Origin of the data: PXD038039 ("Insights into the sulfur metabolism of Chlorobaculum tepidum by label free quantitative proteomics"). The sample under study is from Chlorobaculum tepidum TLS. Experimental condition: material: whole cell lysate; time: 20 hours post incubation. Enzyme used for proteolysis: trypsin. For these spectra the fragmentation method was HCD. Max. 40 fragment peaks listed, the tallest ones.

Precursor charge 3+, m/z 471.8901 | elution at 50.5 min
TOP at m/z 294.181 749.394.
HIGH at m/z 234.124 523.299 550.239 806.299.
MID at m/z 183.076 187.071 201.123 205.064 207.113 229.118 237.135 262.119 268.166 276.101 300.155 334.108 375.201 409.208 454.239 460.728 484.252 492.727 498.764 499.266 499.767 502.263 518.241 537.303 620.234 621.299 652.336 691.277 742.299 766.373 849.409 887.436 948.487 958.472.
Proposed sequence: NFGM(+15.99)AQPEGYRK (confidence 0.90)
Elemental formula: C61H92N18O19S
Precursor error: -1.6 ppm
Bonds covered: 5 of 11
From protein: Acetyl-coenzyme A carboxylase carboxyl transferase subunit alpha (accA, Q8KG09)
Protein's organism: Chlorobaculum tepidum
Neutral mass: 1412.648 Da
Residues the ladder does not order: N1-F2, G3-M4, A5-Q6, G9-K12
Fragment matches: 749.394 y6; 523.299 y4; 234.124 a2; 652.336 y5; 375.201 y6²⁺; 948.487 y8; 276.101 int. GM(+15.99)A; 262.119 b2